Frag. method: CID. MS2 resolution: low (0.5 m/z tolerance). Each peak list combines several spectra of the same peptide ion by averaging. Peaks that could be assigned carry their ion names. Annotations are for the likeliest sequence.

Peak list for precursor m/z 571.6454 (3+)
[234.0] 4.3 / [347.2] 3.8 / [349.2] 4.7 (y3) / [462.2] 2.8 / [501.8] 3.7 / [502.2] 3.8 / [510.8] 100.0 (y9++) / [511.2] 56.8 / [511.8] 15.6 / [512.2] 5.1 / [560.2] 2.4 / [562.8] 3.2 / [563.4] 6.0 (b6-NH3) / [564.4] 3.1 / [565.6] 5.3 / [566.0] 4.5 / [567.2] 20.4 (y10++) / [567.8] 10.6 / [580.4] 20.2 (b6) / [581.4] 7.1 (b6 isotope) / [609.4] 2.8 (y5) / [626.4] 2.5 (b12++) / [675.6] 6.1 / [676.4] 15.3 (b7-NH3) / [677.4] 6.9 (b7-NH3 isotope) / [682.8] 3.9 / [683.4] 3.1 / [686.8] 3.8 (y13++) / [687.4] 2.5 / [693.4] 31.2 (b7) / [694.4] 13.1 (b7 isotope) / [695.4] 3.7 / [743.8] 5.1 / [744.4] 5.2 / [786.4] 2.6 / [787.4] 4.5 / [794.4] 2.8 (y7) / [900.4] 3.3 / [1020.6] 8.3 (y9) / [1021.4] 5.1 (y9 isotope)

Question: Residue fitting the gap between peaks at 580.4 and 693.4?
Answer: Delta = 113.0; match: leucine or isoleucine (L/I) (residue mass 113.1).

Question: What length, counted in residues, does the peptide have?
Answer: The peptide has 16 residues.

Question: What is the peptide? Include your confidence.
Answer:
- ILNPAAIPEGQFIDSK (99%)

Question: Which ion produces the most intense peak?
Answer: The peak at m/z 510.8 belongs to y9++, i.e. the last 9 residues (PEGQFIDSK), charge 2+.